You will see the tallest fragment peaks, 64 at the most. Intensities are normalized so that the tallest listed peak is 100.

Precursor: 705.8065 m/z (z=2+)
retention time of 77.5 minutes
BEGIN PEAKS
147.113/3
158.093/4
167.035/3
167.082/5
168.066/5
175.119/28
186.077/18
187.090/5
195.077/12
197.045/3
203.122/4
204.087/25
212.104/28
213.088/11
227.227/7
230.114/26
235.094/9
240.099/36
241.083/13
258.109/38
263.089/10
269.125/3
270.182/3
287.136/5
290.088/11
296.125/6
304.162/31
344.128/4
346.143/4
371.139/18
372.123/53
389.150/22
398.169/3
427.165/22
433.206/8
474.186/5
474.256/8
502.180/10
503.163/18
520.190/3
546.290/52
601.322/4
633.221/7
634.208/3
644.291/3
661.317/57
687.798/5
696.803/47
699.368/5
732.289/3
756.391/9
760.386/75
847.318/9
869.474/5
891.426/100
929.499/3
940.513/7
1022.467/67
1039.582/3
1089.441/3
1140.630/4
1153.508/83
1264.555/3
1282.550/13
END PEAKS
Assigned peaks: 175.119 y1; 304.162 y2; 433.206 y3; 546.290 y4; 661.317 y5; 760.386 y6; 891.426 y7; 1022.467 y8; 1153.508 y9; 1282.550 y10; 258.109 b2; 389.150 b3; 520.190 b4; 158.093 y1-NH3; 287.136 y2-NH3; 644.291 y5-NH3; 240.099 b2-H2O; 241.083 b2-NH3; 371.139 b3-H2O; 372.123 b3-NH3; 502.180 b4-H2O; 503.163 b4-NH3; 633.221 b5-H2O; 634.208 b5-NH3; 732.289 b6-H2O; 847.318 b7-H2O; 1089.441 b9-H2O; 230.114 a2; 696.803 precursor-H2O²⁺; 235.094 int(MM-CO); 263.089 int(MM); 346.143 int(MVD)
Candidate peptides:
1. QEMMMVDLEER - 99%
Precursor error: -0.3 ppm
Bond coverage: 10 of 10
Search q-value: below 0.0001
Taxon: Danio rerio
Measured neutral mass: 1409.598 Da
Residues whose order the peaks leave open: none

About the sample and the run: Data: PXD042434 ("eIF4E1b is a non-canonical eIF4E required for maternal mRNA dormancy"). Derived from Danio rerio. Proteins were cut into peptides with trypsin. The technique used to fragment the peptides was HCD.